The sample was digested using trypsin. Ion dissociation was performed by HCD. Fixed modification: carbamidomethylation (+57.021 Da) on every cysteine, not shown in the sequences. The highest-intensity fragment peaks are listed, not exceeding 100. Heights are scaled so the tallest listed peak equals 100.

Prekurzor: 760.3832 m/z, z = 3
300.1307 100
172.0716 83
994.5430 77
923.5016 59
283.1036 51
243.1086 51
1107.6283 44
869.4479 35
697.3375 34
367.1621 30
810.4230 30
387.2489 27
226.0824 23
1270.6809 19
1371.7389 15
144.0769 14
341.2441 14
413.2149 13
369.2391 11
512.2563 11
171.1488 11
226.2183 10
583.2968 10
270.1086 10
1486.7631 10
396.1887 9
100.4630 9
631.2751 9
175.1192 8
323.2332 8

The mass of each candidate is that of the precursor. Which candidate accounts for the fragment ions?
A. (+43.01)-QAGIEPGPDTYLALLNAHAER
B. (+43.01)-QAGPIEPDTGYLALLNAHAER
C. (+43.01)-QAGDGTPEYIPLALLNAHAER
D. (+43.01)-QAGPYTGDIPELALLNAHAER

Selected: A, (+43.01)-QAGIEPGPDTYLALLNAHAER.

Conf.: probable
Explained peaks: 300.13 is b3, 172.07 is b1, 994.54 is y9, 923.50 is y8, 283.10 is b3-NH3, 243.11 is b2, 1107.63 is y10, 869.45 is y16++, 697.34 is y6, 367.16 is internal-PGPD, 810.42 is y7, 226.08 is b2-NH3, 1270.68 is y11, 1371.74 is y12, 144.08 is a1, 413.21 is b4, 512.26 is y4, 583.30 is y5, 270.11 is internal-GPD, 1486.76 is y13, 396.19 is b4-NH3, 631.28 is internal-PGPDTY, 175.12 is y1